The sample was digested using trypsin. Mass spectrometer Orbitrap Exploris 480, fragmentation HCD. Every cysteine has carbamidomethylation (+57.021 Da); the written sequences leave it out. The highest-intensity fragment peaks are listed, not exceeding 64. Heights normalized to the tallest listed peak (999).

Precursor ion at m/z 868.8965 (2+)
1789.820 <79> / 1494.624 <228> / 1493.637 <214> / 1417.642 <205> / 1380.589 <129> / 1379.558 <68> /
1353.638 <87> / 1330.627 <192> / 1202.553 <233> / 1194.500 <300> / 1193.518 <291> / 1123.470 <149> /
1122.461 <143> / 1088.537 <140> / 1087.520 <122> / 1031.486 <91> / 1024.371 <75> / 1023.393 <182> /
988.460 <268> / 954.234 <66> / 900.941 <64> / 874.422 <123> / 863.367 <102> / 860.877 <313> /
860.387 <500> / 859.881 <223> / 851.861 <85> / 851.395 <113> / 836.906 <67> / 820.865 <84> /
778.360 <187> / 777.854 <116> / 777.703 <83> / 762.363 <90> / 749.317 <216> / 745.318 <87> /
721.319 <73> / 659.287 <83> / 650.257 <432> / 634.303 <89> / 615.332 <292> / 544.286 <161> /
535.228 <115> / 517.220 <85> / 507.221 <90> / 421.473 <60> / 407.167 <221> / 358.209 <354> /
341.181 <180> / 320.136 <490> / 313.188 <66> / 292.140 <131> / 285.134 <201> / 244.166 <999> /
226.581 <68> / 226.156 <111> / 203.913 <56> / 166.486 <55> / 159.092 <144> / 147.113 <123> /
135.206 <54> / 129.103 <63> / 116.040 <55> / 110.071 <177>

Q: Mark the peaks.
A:
- 147.113: y1 +K
- 244.166: y2 +P
- 358.209: y3 +N
- 544.286: y4 +W
- 615.332: y5 +A
- 874.422: y7 +CV
- 988.460: y8 +N
- 1087.520: y9 +V
- 1202.553: y10 +D
- 1330.627: y11 +Q
- 1417.642: y12 +S
- 777.854: y13++ +H
- 320.136: b3 +(pyro)-QAH
- 407.167: b4 +S
- 535.228: b5 +Q
- 650.257: b6 +D
- 749.317: b7 +V
- 863.367: b8 +N
- 1023.393: b9 +C
- 1122.461: b10 +V
- 1193.518: b11 +A
- 1379.558: b12 +W
- 1493.637: b13 +N
- 129.103: y1-H2O
- 226.156: y2-H2O
- 341.181: y3-NH3
- 517.220: b5-H2O
- 292.140: a3
- 859.881: precursor-H2O++
- 860.387: precursor-NH3++
- 110.071: imm(H)
- 159.092: imm(W)
- 778.360: y13++ 13C
- 1123.470: b10 13C

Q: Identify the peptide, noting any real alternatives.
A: (pyro)-QAHSQDVNCVAWNPK (firm)

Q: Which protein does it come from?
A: Probable cytosolic iron-sulfur protein assembly protein CIAO1 (Ciao1, Q99KN2), residues 300 to 314.

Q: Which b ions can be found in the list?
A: b3, b4, b5, b6, b7, b8, b9, b10, b11, b12 and b13.